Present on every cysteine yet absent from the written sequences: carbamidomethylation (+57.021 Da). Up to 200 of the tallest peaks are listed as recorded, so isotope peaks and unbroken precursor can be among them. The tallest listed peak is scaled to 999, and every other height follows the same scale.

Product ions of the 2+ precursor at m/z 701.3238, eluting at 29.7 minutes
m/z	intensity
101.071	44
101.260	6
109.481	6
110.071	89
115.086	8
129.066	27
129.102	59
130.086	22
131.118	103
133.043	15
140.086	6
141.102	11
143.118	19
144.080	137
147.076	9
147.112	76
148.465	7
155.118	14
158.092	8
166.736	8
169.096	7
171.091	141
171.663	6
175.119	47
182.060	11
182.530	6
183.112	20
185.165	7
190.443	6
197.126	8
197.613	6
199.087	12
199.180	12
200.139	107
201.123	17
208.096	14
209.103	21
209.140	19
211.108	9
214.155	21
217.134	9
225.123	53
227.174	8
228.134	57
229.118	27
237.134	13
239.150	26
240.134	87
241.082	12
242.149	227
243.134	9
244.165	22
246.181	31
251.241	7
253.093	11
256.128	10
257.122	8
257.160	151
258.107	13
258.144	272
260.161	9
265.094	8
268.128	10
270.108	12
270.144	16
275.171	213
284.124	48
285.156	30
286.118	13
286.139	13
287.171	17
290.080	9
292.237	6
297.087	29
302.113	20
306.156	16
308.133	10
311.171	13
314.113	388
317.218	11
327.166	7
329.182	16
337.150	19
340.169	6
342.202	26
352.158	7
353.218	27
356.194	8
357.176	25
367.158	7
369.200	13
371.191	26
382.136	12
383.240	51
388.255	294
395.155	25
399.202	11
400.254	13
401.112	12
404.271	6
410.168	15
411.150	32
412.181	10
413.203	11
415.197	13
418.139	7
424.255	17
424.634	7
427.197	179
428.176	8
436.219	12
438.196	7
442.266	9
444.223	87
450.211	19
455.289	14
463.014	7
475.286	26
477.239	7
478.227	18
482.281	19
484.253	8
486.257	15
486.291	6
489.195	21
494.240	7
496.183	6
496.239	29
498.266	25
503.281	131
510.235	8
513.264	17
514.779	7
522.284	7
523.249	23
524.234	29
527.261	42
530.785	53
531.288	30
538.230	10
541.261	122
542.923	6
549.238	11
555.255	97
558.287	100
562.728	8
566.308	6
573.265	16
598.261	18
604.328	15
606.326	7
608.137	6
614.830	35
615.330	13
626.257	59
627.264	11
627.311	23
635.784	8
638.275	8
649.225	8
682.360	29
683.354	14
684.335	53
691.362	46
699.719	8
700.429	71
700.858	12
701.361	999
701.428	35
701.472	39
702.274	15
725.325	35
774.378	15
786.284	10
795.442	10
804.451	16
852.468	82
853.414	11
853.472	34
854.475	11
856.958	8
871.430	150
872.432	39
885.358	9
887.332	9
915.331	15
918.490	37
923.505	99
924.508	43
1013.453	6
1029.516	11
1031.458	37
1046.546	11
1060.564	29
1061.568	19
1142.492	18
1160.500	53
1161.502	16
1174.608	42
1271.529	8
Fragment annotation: 242.149 is b2, 871.430 is y7, 110.071 is imm(H), 147.112 is y1, 129.102 is y1-H2O, 1160.500 is y9, 225.123 is b2-NH3, 383.240 is y3, 101.071 is imm(Q), 872.432 is y7 iso1, 1031.458 is y8, 246.181 is y2, 371.191 is b3, 498.266 is y4, 627.311 is y5, 130.086 is y1-NH3, 214.155 is a2, 1142.492 is y9-H2O, 1161.502 is y9 iso1, 133.043 is imm(C(cam)), 774.378 is y6, 436.219 is y7++, 853.414 is y7-H2O, 1271.529 is y10-NH3, 635.784 is y10-H2O++, 1013.453 is y8-H2O
Leading candidate: LQQ(+0.98)CPFEDHVK (99%)
PTMs: deamidation on Q3
Chemical formula: C61H92N16O20S
Error: -4.6 ppm
Intensity explained: 15%
Cleavages seen: 9 of 10
From protein: Albumin (ALB, P02768)
Protein's organism: Homo sapiens

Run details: The sample analysed here came from Homo sapiens. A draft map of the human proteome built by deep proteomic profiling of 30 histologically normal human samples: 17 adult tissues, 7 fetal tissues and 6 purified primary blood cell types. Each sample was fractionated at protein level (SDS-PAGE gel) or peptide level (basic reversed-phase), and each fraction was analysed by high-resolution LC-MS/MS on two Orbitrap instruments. Experimental condition: clinical group: histologically normal; time: adult; material: liver; extract: basic reversed-phase peptide fractionation; method: basic reversed-phase fractionation, LTQ Orbitrap Velos; fraction: 20. How were the ions fragmented? By HCD.